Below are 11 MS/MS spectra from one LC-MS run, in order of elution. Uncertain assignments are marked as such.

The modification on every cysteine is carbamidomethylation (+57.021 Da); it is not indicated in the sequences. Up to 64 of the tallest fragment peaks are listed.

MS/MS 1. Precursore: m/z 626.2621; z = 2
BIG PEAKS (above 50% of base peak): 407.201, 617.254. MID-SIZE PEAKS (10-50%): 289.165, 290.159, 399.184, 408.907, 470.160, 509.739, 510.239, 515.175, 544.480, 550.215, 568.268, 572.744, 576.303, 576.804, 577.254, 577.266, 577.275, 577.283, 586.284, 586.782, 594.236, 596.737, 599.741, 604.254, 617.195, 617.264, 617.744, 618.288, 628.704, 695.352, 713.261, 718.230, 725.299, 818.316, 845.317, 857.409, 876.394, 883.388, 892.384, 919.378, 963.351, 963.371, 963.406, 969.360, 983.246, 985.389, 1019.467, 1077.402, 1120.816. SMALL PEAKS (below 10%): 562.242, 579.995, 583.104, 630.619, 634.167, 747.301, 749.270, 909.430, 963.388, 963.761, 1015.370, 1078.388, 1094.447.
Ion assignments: y2 = 289.17 | y6 = 845.32 | b3 = 407.20 | b7 = 963.35 | b8 = 1077.40 | precursor-H3PO4 2+ = 577.28 | precursor-H2O 2+ = 617.25 | precursor-NH3 2+ = 617.74
Likeliest peptide: YSRPY[Phospho]TDNR (moderate)

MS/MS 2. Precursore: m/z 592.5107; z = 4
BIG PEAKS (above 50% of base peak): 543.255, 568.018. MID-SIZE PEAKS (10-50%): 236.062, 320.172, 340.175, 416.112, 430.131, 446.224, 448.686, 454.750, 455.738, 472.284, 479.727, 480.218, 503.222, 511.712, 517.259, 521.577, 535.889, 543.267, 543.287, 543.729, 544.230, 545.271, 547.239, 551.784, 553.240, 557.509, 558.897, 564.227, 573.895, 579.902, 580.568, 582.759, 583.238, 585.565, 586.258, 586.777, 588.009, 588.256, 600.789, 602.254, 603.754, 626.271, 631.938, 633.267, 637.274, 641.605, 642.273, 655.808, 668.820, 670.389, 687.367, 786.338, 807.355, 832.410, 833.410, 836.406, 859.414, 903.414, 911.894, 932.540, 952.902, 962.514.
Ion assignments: y4 = 446.22 | y5 = 517.26 | y8 = 832.41 | b15 3+ = 579.90 | y12-H2O 2+ = 655.81 | b9-NH3 2+ = 511.71 | b11-H2O 2+ = 626.27 | b17-NH3 2+ = 952.90 | precursor-H3PO4 4+ = 568.02 | precursor-H2O 4+ = 588.01 | precursor-NH3 4+ = 588.26
Likeliest peptide: RQRGSETGS[Phospho]ETHESDLAPSDK (very weak); alternatively RQRGS[Phospho]ETGSETHESDLAPSDK (very weak); alternatively RQRGSETGSET[Phospho]HESDLAPSDK (very weak); alternatively RQRGSET[Phospho]GSETHESDLAPSDK (very weak)

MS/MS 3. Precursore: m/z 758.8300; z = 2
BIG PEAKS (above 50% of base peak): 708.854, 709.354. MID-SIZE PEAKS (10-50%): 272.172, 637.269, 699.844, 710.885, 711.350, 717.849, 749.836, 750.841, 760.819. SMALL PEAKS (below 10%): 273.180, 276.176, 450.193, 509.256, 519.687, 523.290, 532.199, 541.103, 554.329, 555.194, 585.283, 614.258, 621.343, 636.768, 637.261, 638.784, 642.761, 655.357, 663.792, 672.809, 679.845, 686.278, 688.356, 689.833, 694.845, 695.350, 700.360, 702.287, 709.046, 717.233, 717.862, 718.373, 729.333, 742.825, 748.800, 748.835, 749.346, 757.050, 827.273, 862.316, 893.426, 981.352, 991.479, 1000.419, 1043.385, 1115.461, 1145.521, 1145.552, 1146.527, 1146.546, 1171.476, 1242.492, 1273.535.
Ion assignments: y7 = 655.36 | y11 = 1171.48 | y12 2+ = 636.77 | y13 2+ = 702.29 | b7 = 862.32 | b11 = 1242.49 | precursor-H2O 2+ = 749.84 | y12 2+ M+1 = 637.27
Likeliest peptide: LMTGDTY[Phospho]TAHAGAK (strong)

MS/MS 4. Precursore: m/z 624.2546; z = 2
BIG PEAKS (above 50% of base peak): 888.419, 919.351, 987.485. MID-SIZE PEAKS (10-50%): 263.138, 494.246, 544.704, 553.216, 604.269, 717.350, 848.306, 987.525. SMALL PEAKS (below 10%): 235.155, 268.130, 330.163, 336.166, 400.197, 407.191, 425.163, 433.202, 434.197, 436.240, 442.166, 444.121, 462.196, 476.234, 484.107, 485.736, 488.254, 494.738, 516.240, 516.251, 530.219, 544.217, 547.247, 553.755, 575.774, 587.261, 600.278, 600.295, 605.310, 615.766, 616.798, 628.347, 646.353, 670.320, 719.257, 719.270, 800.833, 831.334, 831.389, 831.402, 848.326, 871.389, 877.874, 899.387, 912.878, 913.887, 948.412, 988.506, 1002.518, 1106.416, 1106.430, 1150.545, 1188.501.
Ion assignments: y4 = 476.23 | y5 = 719.27 | y6 = 848.31 | y7 = 919.35 | y8 2+ = 553.22 | b4 = 400.20 | y3-NH3 = 330.16 | y8-H2O 2+ = 544.22 | y8-NH3 2+ = 544.70
Likeliest peptide: AAWAEY[Phospho]EAEK (very strong)
Protein match: Transcriptional regulator ATRX (ATRX, P46100) | Residues: 2273-2282 | Organism: Homo sapiens

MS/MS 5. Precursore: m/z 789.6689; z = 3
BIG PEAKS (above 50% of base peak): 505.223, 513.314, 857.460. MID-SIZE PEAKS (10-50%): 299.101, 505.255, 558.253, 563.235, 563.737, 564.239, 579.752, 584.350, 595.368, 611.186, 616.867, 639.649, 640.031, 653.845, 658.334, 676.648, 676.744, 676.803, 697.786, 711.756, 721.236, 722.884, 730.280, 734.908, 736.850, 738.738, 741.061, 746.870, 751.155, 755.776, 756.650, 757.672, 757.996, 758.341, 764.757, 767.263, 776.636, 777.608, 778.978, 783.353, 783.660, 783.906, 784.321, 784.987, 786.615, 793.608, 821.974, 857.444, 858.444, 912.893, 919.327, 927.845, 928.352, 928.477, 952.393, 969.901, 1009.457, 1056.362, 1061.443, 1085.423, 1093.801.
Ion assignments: y4 = 513.31 | y5 = 584.35 | y8 = 857.44 | y9 = 928.48 | y14 2+ = 736.85 | b12 2+ = 676.74 | b14 2+ = 755.78 | b18 2+ = 927.85 | b11-H3PO4 2+ = 563.24 | precursor-H2O 3+ = 783.66 | b11-H3PO4 2+ M+1 = 563.74 | b18 2+ M+1 = 928.35
Likeliest peptide: S[Phospho]VSESHTSCPAESASDAAPLQR (weak); alternatively SVSESHTS[Phospho]CPAESASDAAPLQR (very weak); alternatively SVS[Phospho]ESHTSCPAESASDAAPLQR (very weak); alternatively SVSES[Phospho]HTSCPAESASDAAPLQR (very weak)
Protein match: TBC1 domain family member 22A (TBC1D22A, Q8WUA7) | Residues: 143-164 | Organism: Homo sapiens

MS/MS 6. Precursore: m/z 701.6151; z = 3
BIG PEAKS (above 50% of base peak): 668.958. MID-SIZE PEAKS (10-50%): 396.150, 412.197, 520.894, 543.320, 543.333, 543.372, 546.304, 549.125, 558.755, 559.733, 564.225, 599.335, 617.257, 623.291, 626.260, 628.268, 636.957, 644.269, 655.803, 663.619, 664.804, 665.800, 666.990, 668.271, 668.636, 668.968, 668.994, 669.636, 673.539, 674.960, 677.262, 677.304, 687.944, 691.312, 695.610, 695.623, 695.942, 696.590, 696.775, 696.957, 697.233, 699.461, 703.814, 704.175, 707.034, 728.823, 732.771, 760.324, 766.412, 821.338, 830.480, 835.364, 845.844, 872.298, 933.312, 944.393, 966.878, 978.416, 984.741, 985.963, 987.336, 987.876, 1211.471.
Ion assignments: y5 = 543.32 | y9 2+ = 558.76 | y11 2+ = 664.80 | b9 = 872.30 | b10 = 987.34 | y11-H2O 2+ = 655.80 | b5-H2O = 396.15 | b8-H3PO4 = 677.26 | precursor-H3PO4 3+ = 668.96 | precursor-H2O 3+ = 695.61 | precursor-NH3 3+ = 695.94
Likeliest peptide: [Acetyl]-AAGGDHGS[Phospho]PDSY[Phospho]RSPLASR (very weak); alternatively [Acetyl]-AAGGDHGS[Phospho]PDSYRS[Phospho]PLASR (very weak)

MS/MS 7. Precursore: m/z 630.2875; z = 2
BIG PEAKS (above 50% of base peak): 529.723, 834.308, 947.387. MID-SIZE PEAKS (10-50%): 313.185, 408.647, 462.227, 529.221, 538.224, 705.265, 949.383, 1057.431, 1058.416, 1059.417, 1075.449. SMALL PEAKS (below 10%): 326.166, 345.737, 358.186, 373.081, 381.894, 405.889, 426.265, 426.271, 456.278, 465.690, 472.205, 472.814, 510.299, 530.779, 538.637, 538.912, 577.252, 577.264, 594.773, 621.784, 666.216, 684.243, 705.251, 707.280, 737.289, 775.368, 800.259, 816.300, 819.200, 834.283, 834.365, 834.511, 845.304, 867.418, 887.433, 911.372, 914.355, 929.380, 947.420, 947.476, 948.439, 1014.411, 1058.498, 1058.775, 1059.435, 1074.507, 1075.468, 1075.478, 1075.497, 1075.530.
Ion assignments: y4 = 462.23 | y5 = 705.27 | y6 = 834.31 | y7 = 947.39 | y8 = 1075.45 | y8 2+ = 538.22 | y9 2+ = 594.77 | b3 = 313.19 | b4 = 426.27 | b8 = 1014.41 | y6-H2O = 816.30 | y6-H2O 2+ = 408.65 | y7-H2O = 929.38 | y7-NH3 2+ = 465.69 | y8-H2O = 1057.43 | y8-NH3 = 1058.42 | y8-H2O 2+ = 529.22 | y8-NH3 2+ = 529.72 | precursor-NH3 2+ = 621.78 | int. EY[Phospho] = 373.08 | y8-NH3 M+1 = 1059.42
Likeliest peptide: AIQLEY[Phospho]SEAR (very strong)
Protein match: 26S proteasome non-ATPase regulatory subunit 3 (PSMD3, O43242) | Residues: 297-306 | Organism: Homo sapiens

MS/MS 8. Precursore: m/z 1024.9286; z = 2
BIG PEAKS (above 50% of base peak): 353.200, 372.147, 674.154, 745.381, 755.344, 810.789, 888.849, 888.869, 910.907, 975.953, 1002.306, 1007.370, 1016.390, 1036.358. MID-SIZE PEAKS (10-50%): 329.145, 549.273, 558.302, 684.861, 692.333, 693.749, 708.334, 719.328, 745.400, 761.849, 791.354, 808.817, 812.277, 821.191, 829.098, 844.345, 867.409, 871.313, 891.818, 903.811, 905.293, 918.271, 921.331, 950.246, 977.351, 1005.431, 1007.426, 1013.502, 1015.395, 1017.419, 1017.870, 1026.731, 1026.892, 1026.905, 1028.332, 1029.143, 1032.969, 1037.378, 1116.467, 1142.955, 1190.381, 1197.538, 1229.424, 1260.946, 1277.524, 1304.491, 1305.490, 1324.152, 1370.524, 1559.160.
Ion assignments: y4 = 549.27 | y6 = 745.40 | y9 = 1013.50 | b8 = 921.33 | b9 = 1036.36 | b12 = 1304.49 | y11-H3PO4 = 1197.54 | y11-H2O = 1277.52 | precursor-H3PO4 2+ = 975.95 | b12 M+1 = 1305.49
Likeliest peptide: HITSEADS[Phospho]DPGNPVELCK (weak); alternatively HITS[Phospho]EADSDPGNPVELCK (very weak); alternatively HIT[Phospho]SEADSDPGNPVELCK (very weak)
Protein match: Shugoshin 2 (SGO2, Q562F6) | Residues: 1025-1042 | Organism: Homo sapiens

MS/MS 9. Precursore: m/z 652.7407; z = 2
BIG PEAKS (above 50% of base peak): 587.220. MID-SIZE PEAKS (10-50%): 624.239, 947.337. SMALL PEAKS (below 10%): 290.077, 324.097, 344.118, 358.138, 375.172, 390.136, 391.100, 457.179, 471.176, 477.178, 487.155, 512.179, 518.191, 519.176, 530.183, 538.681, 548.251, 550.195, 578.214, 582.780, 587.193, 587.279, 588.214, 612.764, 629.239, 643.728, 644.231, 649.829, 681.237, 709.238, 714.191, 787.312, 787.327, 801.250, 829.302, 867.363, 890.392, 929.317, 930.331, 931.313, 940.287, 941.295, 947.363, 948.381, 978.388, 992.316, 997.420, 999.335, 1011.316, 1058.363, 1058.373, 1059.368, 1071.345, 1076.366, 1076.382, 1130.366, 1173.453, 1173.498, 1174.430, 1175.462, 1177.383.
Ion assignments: y3 = 477.18 | y4 = 624.24 | y5 = 787.31 | y6 = 947.34 | y7 = 1076.38 | y8 = 1173.45 | y8 2+ = 587.22 | b3 = 358.14 | b5 = 681.24 | b7 = 1071.35 | y6-H2O = 929.32 | y7-H2O = 1058.37 | y7-NH3 = 1059.37 | y7-NH3 2+ = 530.18 | y8-H2O 2+ = 578.21 | precursor-H2O 2+ = 643.73 | precursor-NH3 2+ = 644.23 | int. PECY = 550.20
Likeliest peptide: MPECYFY[Phospho]SK (very strong)

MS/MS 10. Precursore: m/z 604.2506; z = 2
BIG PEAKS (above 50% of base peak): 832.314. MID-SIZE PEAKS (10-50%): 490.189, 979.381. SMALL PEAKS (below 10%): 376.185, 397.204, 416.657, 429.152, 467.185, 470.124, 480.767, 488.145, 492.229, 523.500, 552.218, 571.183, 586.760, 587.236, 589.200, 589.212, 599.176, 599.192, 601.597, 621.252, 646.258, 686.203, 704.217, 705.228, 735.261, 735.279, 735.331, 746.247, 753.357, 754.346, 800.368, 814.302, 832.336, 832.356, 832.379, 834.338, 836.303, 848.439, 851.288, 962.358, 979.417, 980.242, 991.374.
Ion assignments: y4 = 492.23 | y5 = 735.26 | y6 = 832.31 | y6 2+ = 416.66 | y7 = 979.38 | y7 2+ = 490.19 | b3 = 376.19 | y6-H2O = 814.30 | y7-NH3 = 962.36 | int. PY[Phospho]EE = 599.18 | int. PY[Phospho]EES = 686.20
Likeliest peptide: DLFPY[Phospho]EESK (very strong)
Protein match: Hepatoma-derived growth factor (HDGF, P51858) | Residues: 62-70 | Organism: Homo sapiens

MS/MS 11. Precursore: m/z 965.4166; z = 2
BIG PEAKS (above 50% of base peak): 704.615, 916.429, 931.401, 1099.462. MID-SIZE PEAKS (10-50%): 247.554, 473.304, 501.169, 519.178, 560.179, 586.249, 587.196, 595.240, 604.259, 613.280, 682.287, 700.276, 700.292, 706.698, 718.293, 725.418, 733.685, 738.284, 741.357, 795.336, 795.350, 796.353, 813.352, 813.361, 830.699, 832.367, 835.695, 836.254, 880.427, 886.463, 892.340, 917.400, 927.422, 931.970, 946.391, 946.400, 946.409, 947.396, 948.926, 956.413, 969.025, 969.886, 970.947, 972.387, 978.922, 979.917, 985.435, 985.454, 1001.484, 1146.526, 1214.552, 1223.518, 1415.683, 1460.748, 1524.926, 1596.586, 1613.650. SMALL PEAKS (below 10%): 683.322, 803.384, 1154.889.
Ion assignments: y5 = 473.30 | y7 = 741.36 | y9 = 927.42 | y11 = 1099.46 | b7 = 718.29 | b9 = 946.40 | b16 = 1613.65 | y10-H3PO4 = 886.46 | y11-H3PO4 = 1001.48 | b7-H2O = 700.28 | b8-H2O = 813.36 | precursor-H3PO4 2+ = 916.43 | precursor-H2O 2+ = 956.41
Likeliest peptide: EEDGSLSLDGADS[Phospho]TGVVAK (moderate); alternatively EEDGSLSLDGADST[Phospho]GVVAK (very weak)
Protein match: Transcription intermediary factor 1-beta (TRIM28, Q13263) | Residues: 677-695 | Organism: Homo sapiens

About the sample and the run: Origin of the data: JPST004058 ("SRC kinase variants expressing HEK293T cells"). The analysed material came from Homo sapiens. Sample details: strain: HEK293T; material: cell lysate; extract: TiO2 phosphopeptide enrichment. Digestion was done with trypsin.